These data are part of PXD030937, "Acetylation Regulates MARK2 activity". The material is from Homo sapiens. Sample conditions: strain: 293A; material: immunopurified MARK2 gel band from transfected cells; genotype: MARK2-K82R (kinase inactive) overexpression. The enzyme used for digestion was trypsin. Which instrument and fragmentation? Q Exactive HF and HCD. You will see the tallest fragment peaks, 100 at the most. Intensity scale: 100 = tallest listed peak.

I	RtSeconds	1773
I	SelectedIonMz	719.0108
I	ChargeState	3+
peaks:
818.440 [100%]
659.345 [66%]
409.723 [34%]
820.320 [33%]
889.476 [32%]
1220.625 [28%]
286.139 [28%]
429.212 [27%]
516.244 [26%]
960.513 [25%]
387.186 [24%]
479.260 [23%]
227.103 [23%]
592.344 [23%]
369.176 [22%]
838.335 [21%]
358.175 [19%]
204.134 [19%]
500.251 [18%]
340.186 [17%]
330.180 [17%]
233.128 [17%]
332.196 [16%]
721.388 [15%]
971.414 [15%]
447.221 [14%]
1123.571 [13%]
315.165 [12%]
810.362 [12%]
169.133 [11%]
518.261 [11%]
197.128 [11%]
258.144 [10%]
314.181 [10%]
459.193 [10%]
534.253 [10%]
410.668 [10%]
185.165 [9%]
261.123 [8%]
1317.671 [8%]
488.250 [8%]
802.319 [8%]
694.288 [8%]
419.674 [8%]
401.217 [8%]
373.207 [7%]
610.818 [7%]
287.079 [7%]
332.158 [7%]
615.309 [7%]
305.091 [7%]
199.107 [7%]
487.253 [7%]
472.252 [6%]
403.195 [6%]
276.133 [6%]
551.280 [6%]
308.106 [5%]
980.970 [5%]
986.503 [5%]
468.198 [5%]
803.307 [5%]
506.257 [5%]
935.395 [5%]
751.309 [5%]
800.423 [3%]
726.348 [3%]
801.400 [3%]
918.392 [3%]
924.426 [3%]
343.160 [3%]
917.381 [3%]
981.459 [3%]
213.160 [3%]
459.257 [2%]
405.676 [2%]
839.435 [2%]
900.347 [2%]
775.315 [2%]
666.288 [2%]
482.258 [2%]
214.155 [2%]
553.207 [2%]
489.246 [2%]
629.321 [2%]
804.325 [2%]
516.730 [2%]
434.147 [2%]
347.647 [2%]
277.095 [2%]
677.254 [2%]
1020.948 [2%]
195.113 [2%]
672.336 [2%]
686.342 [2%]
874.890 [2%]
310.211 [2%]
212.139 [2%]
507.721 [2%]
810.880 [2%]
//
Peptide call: (+57.02)-LDTFC(+57.02)GSPPYAAPELFQGK, about even, 45% / LD(+57.02)TFC(+57.02)GSPPYAAPELFQGK, less likely, 25%
Precursor neutral mass: 2154.011 Da
Ion assignments under the best match: y2 +GK at 204.134; y3 +Q at 332.196; y4 +F at 479.260; y5 +L at 592.344; y6 +E at 721.388; y7 +P at 818.440; y7 2+ at 409.723; y8 +A at 889.476; y9 +A at 960.513; y10 +Y at 1123.571; y11 +P at 1220.625; y11 2+ at 610.818; y12 +P at 1317.671; y12 2+ at 659.345; b2 +(+57.02)-LD at 286.139; b3 +T at 387.186; b4 +F at 534.253; b5 +C(+57.02) at 694.288; b6 +G at 751.309; b7 +S at 838.335; b8 +P at 935.395; y3-H2O at 314.181; y3-NH3 at 315.165; y7-H2O at 800.423; y9-NH3 2+ at 472.252; b3-H2O at 369.176; b4-H2O at 516.244; b7-H2O at 820.320; b8-H2O at 917.381; a2 at 258.144; a4 at 506.257; a5 at 666.288; int(PP) at 195.113; int(PE-CO) at 199.107; int(PE) at 227.103; int(PY-CO) at 233.128; int(PY) at 261.123; int(FQ) at 276.133; int(C(+57.02)GS-H2O) at 287.079; int(C(+57.02)GS) at 305.091; int(FC(+57.02)) at 308.106; int(PYA) at 332.158; int(PEL) at 340.186; int(PPY) at 358.175; int(PYAA) at 403.195; int(PPYA) at 429.212; int(PELF) at 487.253; int(PPYAA) at 500.251; int(ELFQ) at 518.261; int(PELFQ) at 615.309; int(PELFQG) at 672.336; b8-H2O 13C at 918.392